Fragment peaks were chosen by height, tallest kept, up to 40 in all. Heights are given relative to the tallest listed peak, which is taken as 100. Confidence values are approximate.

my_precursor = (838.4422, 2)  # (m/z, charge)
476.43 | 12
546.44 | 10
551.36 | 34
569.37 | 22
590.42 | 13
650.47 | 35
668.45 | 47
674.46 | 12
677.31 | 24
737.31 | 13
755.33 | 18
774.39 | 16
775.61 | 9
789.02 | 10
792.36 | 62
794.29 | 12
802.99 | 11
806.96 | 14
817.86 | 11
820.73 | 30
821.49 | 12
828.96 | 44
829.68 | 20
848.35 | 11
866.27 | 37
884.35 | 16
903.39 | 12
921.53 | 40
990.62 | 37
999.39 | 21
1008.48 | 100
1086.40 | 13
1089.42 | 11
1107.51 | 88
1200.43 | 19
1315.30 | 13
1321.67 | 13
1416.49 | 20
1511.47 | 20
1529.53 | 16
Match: AVIATIVSEDSNDTLK
Match probability: 0.99
Modifications: none; Formula: C71H122N18O28; Error: +1.3 ppm; Explained intensity: 74%; Bond coverage: 11 of 15; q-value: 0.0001; Order taken from the database: V2-A4, T5-I6, D13-T14
Peak identities: 476.43 y4, 551.36 b6-H2O, 569.37 b6, 590.42 y5, 650.47 b7-H2O, 668.45 b7, 677.31 y6, 737.31 b8-H2O, 755.33 b8, 774.39 y7-H2O, 792.36 y7, 802.99 y15²⁺, 828.96 prec-H2O²⁺, 884.35 b9, 903.39 y8-H2O, 921.53 y8, 999.39 b10, 1008.48 y9, 1086.40 b11, 1089.42 y10-H2O, 1107.51 y10, 1200.43 b12, 1321.67 y12, 1416.49 b14, 1529.53 b15

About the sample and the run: Organisms in this study: Bathymodiolus thermophilus and Bathymodiolus azoricus. Recorded for this sample: material: gill tissue. The sample was digested using trypsin. Low-resolution MS/MS; allow 0.5 m/z on fragment masses.